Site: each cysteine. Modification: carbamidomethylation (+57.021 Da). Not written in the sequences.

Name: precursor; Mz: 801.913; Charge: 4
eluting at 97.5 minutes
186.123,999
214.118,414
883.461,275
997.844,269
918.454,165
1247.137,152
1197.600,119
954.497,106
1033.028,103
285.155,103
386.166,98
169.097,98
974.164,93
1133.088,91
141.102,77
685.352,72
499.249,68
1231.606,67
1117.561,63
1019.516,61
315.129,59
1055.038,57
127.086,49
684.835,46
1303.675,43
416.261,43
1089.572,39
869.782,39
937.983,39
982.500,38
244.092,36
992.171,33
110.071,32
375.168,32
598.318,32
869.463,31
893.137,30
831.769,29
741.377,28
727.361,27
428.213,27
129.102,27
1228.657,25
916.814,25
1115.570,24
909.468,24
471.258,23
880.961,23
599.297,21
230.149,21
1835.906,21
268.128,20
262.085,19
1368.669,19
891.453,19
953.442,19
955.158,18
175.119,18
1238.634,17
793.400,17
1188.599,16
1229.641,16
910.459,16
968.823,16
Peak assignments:
175.119 → y1
416.261 → y3
883.461 → y8
954.497 → y9
1117.561 → y10
1231.606 → y11
1368.669 → y12
684.835 → y12²⁺
741.377 → y13²⁺
1835.906 → y17
918.454 → y17²⁺
982.500 → y18²⁺
1033.028 → y19²⁺
1089.572 → y20²⁺
1133.088 → y21²⁺
1197.600 → y22²⁺
1247.137 → y23²⁺
831.769 → y23³⁺
1303.675 → y24²⁺
869.463 → y24³⁺
893.137 → y25³⁺
916.814 → y26³⁺
955.158 → y27³⁺
974.164 → y28³⁺
997.844 → y29³⁺
214.118 → b2
285.155 → b3
1188.599 → y22-H2O²⁺
1238.634 → y23-NH3²⁺
268.128 → b3-NH3
186.123 → a2
141.102 → internal AP-CO
169.097 → internal AP
230.149 → internal TK
244.092 → internal AGD
315.129 → internal AGDA
110.071 → imm H
First choice: NVAGDAAIVESITKPGAEIHNYAPTPGDIQR (toss-up) / NVAGDAAIVESITKPGAEIHNYAPTPGDLQR (toss-up)
Measured neutral mass: 3203.623 Da

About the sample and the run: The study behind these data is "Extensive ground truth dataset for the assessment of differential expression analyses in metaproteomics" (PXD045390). Enzymatic digestion was performed using trypsin. The instrument was Orbitrap Exploris 480, and the fragmentation method was HCD.